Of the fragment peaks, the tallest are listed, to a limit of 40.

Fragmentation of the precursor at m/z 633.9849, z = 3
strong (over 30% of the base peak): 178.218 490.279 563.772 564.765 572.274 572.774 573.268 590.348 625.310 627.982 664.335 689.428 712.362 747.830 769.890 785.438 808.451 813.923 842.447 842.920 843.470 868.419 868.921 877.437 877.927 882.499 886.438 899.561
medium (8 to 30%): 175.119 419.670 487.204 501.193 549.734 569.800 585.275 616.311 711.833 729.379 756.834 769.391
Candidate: ESGGLGDLAYPLVSDLKK plus a calcium ion in place of two protons (+37.947 Da), site not determined (tentative)
Observed mass: 1898.933 Da
Assignments:
590.348 y5
689.428 y6
899.561 y8
813.923 y15^2
842.447 y16^2
877.437 y17-NH3^2
868.419 b17-H2O^2
868.921 b17-NH3^2
627.982 parent-H2O^3

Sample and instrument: The sample was prepared from Pyropia haitanensis. The sample: material: thalli; treatment: desiccation to 5% relative water content. Digestion was done with trypsin. For these measurements the instrument was Orbitrap Fusion Lumos and fragmentation was done by HCD.